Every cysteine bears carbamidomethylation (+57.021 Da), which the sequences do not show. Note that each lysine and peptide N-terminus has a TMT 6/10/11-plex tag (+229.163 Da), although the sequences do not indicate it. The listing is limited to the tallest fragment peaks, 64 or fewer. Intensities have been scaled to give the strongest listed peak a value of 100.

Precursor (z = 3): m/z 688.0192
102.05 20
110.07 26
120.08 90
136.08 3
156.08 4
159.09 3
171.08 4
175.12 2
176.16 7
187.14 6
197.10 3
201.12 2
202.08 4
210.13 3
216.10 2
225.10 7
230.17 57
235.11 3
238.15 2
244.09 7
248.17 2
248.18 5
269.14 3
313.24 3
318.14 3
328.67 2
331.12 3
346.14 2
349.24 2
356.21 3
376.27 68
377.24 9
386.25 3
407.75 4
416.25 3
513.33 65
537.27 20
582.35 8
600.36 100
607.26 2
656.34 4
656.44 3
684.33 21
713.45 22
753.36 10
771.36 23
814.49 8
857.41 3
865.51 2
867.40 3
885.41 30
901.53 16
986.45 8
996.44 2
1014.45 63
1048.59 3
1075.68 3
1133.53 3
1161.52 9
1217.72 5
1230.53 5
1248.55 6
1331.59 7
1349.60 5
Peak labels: 376.27: y1+; 513.33: y2+; 600.36: y3+; 713.45: y4+; 814.49: y5+; 407.75: y5++; 901.53: y6+; 1048.59: y7+; 377.24: b1+; 537.27: b2+; 684.33: b3+; 771.36: b4+; 885.41: b5+; 1014.45: b6+; 1161.52: b7+; 1248.55: b8+; 1349.60: b9+; 582.35: y3-H2O+; 753.36: b4-H2O+; 867.40: b5-H2O+; 996.44: b6-H2O+; 1230.53: b8-H2O+; 1331.59: b9-H2O+; 349.24: a1+; 656.34: a3+; 857.41: a5+; 986.45: a6+; 197.10: internal-SH-CO; 201.12: internal-IS; 202.08: internal-SN; 216.10: internal-NE-CO; 225.10: internal-SH; 235.11: internal-FS; 244.09: internal-NE; 331.12: internal-SNE; 102.05: E immonium; 110.07: H immonium; 120.08: F immonium; 230.17: cleaved tag
Interpretation: FCFSNEFSTISHK
Confidence in the match: 99%
Error: -1.8 ppm | Intensity explained: 90% | Protein: GOLD domain-containing protein (NEMVEDRAFT_v1g165644, A7S2I7) | Precursor neutral mass: 2061.036 Da

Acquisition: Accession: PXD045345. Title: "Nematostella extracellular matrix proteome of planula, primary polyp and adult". Sample species: Nematostella vectensis. Digest: trypsin. Measured on Q Exactive.